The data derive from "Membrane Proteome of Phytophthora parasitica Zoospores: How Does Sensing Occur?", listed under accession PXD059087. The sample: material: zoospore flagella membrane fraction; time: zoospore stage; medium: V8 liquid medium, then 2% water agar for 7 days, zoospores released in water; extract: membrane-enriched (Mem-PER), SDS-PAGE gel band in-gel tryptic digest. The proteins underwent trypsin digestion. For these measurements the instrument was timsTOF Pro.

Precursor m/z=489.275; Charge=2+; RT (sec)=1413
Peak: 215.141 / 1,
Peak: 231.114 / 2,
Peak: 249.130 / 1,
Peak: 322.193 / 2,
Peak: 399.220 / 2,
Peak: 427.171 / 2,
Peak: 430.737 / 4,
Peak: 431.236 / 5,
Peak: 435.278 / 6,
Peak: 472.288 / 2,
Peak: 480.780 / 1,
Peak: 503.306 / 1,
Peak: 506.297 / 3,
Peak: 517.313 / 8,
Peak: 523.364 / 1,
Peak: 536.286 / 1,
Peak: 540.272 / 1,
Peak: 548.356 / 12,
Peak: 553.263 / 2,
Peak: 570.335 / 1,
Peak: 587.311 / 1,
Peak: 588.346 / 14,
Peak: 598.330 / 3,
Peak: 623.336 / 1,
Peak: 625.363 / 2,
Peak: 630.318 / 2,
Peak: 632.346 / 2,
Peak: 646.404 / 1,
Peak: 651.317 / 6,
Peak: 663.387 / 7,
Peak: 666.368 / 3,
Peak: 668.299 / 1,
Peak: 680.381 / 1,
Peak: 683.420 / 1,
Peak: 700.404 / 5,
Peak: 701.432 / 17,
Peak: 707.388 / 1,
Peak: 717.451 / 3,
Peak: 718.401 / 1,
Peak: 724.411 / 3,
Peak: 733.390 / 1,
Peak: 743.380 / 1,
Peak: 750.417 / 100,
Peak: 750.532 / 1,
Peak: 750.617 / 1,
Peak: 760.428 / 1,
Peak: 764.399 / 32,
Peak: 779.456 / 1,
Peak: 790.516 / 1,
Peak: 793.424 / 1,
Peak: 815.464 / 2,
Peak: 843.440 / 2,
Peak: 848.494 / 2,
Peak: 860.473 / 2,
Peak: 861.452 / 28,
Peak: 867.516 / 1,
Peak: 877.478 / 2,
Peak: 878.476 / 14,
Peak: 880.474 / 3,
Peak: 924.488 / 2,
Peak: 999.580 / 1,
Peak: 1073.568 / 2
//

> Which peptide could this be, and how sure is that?
VQSDILFR (0.99)

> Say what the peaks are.
322.193 y2 | 435.278 y3 | 548.356 y4 | 663.387 y5 | 750.417 y6 | 878.476 y7 | 733.390 y6-NH3 | 860.473 y7-H2O | 861.452 y7-NH3 | 430.737 y7-H2O²⁺ | 431.236 y7-NH3²⁺

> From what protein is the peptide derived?
Histidine protein methyltransferase 1 (AM587_10003855, A0A0W8CN27), residues 753 to 760 (other genes whose proteins hold it: 3).

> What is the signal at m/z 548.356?
The identity of the m/z 548.356 peak is y4: the last 4 residues (ILFR), charge 1+.

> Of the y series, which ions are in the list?
y2, y3, y4, y5, y6 and y7.